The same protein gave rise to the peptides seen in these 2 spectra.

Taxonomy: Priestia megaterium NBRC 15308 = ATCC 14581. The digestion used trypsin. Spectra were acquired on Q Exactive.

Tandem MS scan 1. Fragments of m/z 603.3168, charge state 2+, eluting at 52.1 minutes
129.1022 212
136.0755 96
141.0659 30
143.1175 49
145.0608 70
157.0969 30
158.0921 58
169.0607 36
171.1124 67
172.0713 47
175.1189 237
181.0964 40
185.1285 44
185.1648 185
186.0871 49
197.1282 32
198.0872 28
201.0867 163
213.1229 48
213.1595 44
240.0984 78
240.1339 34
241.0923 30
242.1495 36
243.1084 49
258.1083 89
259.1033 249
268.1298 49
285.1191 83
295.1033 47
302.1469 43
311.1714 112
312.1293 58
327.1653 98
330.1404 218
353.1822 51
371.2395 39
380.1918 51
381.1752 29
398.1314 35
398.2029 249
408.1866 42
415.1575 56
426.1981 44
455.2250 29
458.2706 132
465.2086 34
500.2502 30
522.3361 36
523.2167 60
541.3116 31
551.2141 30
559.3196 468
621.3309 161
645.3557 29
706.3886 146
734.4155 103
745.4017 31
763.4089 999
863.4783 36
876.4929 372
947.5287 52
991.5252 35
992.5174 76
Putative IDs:
  SGNALGFPTSVR (99%)
Annotated peaks: 763.4089: y7, 559.3196: y5, 876.4929: y8, 259.1033: b3, 175.1189: y1, 330.1404: b4, 706.3886: y6, 145.0608: b2, 171.1124: internal LG, 158.0921: y1-NH3, 312.1293: b4-H2O, 947.5287: y9, 143.1175: internal LG-CO, 243.1084: internal GNA, 186.0871: internal NA, 172.0713: internal GN, 185.1285: internal AL, 426.1981: b5-NH3, 302.1469: a4, 242.1495: internal ALG, 541.3116: y5-H2O, 745.4017: y7-H2O, 500.2502: b6, 241.0923: b3-H2O
Likely interfering peptide: LVEQLYSPVR/2 at m/z 602.34, with 213.1595: b2, 371.2395: y3, 458.2706: y4, 621.3309: y5, 734.4155: y6, 991.5252: y8

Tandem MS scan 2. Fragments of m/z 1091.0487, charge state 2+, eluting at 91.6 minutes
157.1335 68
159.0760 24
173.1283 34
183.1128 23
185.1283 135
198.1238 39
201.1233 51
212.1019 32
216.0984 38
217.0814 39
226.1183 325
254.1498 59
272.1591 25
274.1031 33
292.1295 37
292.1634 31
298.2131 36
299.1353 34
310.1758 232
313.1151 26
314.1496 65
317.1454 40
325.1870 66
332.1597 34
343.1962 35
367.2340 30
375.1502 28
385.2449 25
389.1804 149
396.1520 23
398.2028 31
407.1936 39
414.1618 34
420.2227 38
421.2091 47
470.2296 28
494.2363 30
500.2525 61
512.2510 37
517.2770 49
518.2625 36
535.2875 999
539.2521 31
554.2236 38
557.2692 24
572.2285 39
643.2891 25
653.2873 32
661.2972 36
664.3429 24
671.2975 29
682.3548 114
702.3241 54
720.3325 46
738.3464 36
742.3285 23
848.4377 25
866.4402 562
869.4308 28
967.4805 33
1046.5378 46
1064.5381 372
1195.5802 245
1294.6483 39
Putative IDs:
  ALLSADTNTVMPTPSFPQYK (99%)
Annotated peaks: 535.2875: y4, 866.4402: y7, 1064.5381: y9, 226.1183: internal PQ, 1195.5802: y10, 310.1758: y2, 389.1804: internal PQY, 185.1283: b2, 682.3548: y5, 157.1335: a2, 314.1496: internal PSF-H2O, 254.1498: internal LSA-H2O, 201.1233: internal LS, 517.2770: y4-H2O, 421.2091: y3-NH3, 1046.5378: y9-H2O, 720.3325: internal PSFPQY, 317.1454: internal TNT, 217.0814: internal DT, 198.1238: internal PQ-CO, 1294.6483: y11, 216.0984: internal TN, 420.2227: y3-H2O, 292.1295: internal QY, 518.2625: y4-NH3, 298.2131: b3, 332.1597: internal PSF, 299.1353: internal TNT-H2O, 173.1283: internal LS-CO, 967.4805: y8, 274.1031: internal SAD, 292.1634: y2-H2O, 367.2340: b4-H2O, 869.4308: b9-H2O, 375.1502: internal SADT, 272.1591: internal LSA, 385.2449: b4, 557.2692: internal PSFPQ, 159.0760: internal SA, 183.1128: internal LS-H2O

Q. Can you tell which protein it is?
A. Histidinol-phosphate aminotransferase (hisC, A0A0B6A6A0).

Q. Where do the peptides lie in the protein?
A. ALLSADTNTVMPTPSFPQYK (100-119), SGNALGFPTSVR (329-340).

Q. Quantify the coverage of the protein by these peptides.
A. In residues: 32 of 367, or 9%.